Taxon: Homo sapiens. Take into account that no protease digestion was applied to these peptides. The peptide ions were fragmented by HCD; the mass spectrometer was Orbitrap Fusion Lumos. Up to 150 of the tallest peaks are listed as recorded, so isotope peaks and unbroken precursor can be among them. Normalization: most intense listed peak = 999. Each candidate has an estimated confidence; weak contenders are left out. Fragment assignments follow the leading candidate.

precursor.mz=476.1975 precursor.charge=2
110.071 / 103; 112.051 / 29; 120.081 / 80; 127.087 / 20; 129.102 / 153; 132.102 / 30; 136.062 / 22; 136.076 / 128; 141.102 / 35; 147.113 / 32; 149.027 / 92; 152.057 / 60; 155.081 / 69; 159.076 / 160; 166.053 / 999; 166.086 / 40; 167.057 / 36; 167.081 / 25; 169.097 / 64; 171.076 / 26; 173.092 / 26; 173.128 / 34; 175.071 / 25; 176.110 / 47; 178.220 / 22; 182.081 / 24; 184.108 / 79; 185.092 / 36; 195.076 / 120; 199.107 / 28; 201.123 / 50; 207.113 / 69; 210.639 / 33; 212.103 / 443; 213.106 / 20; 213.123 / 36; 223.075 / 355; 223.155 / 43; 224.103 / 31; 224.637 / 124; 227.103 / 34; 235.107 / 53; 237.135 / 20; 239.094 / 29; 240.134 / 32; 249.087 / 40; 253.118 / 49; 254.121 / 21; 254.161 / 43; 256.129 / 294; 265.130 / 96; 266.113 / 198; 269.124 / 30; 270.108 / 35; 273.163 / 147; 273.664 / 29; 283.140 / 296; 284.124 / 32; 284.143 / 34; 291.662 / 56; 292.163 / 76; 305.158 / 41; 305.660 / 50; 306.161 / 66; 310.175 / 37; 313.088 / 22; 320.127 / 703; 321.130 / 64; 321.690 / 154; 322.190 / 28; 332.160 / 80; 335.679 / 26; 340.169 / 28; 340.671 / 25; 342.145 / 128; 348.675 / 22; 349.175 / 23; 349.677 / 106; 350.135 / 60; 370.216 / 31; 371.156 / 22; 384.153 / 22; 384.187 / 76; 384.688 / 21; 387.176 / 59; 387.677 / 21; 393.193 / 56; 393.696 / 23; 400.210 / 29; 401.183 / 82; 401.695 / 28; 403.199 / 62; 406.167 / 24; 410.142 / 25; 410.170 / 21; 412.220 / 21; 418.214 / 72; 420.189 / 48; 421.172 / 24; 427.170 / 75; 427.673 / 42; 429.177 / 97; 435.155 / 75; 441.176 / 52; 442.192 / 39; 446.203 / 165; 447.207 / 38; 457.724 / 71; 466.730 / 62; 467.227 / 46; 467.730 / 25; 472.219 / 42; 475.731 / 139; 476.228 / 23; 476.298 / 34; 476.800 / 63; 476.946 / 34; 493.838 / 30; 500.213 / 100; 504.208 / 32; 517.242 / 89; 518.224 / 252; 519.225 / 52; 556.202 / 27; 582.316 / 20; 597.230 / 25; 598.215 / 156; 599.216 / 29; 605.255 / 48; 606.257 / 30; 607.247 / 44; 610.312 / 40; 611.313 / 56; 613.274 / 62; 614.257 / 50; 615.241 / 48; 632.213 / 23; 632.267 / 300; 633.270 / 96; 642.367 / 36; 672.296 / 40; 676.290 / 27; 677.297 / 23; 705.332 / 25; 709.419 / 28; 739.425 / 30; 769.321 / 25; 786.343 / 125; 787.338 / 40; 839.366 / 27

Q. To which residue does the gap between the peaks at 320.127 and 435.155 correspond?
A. Gap: 115.028 | Match: aspartate (D) | Residue mass: 115.027

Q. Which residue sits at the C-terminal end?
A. Methionine (M).

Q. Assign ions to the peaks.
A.
mz,ion
166.053,y1
223.075,y2
320.127,y3
435.155,y4
212.103,b2
283.140,b3
446.203,b4
517.242,b5
632.267,b6
786.343,b8
159.076,y2-64
256.129,y3-64
371.156,y4-64
442.192,y5-64
605.255,y6-64
676.290,y7-64
195.076,b2-17
265.130,b3-18
266.113,b3-17
429.177,b4-17
500.213,b5-17
614.257,b6-18
615.241,b6-17
769.321,b8-17
184.108,a2
127.087,int. PG-28
141.102,int. PA-28
155.081,int. PG
169.097,int. PA
207.113,int. AY-28
235.107,int. AY
270.108,int. DPG
284.124,int. ADP
332.160,int. PAY
350.135,int. YAD
403.199,int. PAYA
421.172,int. AYAD
518.224,int. PAYAD
136.076,imm(Y)
167.057,y1+i
213.106,b2+i
284.143,b3+i
321.130,y3+i
447.207,b4+i
519.225,int. PAYAD+i
606.257,y6-64+i
633.270,b6+i
677.297,y7-64+i

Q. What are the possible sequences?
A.
#1 NPAYADPGM(ox), probability 0.99

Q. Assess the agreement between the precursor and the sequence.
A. The deviation from the calculated m/z of 476.1975 is +0.1 ppm.

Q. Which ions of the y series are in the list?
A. y1, y2, y3 and y4.

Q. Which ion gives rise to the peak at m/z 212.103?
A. m/z 212.103 corresponds to b2, i.e. the first 2 residues (NP), charge 1+.